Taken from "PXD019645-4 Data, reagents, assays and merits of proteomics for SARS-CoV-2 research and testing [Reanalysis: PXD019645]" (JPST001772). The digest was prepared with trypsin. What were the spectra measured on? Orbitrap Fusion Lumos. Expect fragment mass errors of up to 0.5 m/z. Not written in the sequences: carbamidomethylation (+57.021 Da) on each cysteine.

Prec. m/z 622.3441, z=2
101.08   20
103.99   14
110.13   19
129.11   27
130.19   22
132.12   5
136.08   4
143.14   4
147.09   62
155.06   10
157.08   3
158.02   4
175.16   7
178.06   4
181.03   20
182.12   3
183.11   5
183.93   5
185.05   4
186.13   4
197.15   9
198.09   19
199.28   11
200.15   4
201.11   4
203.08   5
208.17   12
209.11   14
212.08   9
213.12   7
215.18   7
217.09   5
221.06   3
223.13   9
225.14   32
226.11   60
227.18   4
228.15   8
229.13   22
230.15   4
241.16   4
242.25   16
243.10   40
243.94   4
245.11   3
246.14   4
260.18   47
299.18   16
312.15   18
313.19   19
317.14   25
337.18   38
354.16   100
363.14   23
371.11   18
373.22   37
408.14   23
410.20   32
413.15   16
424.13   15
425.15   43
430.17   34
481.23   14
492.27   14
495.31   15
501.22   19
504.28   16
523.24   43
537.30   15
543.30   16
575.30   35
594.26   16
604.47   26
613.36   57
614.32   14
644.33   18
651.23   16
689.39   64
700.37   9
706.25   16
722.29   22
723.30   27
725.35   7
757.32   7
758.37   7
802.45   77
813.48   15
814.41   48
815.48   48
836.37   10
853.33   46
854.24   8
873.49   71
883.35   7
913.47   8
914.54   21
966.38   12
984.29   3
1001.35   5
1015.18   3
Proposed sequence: QNQALNAMLIK, confident
Modified residues: none
Chemical formula: C53H94N16O16S
Fragment matches: 354.16 b3-NH3; 802.45 y7; 873.49 y8; 689.39 y6; 147.09 y1; 226.11 b2-NH3; 613.36 precursor-H2O²⁺; 260.18 y2; 853.33 b8-H2O; 425.15 b4-NH3; 243.10 b2; 373.22 y3; 575.30 y5; 225.14 b2-H2O; 129.11 y1-H2O; 723.30 b7-NH3; 722.29 b7-H2O; 101.08 a1; 371.11 b3; 651.23 b6-H2O; 504.28 y4; 242.25 y2-H2O; 424.13 b4-H2O; 537.30 b5-H2O; 103.99 immonium M; 966.38 b9-H2O; 854.24 b8-H2O M+1; 215.18 a2